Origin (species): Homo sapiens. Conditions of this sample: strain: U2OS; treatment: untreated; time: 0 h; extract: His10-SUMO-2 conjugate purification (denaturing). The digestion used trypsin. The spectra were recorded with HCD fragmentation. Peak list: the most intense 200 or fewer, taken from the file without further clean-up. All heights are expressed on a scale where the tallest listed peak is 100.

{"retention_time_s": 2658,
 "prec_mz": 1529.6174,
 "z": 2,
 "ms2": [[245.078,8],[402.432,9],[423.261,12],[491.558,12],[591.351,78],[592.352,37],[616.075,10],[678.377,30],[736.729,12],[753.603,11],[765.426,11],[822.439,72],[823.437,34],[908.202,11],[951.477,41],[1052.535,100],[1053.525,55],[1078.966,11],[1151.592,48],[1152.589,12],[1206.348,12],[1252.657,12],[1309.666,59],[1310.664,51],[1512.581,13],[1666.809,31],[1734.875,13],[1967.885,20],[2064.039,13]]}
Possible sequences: {"GEADDEDDDEDGQDNQGTVTEGSSPAYLK at M+1": "90%"}
Matched intensity: 77%
Measured neutral mass: 3057.220 Da (M+1 peak)
Matched peaks: 1052.535 is y10; 591.351 is y5; 822.439 is y8; 1309.666 is y13; 1310.664 is y13 isotope; 1151.592 is y11; 951.477 is y9; 592.352 is y5 isotope; 823.437 is y8 isotope; 1666.809 is y16; 678.377 is y6; 423.261 is y3; 1206.348 is b11; 1252.657 is y12; 1152.589 is y11 isotope; 765.426 is y7; 245.078 is internal DE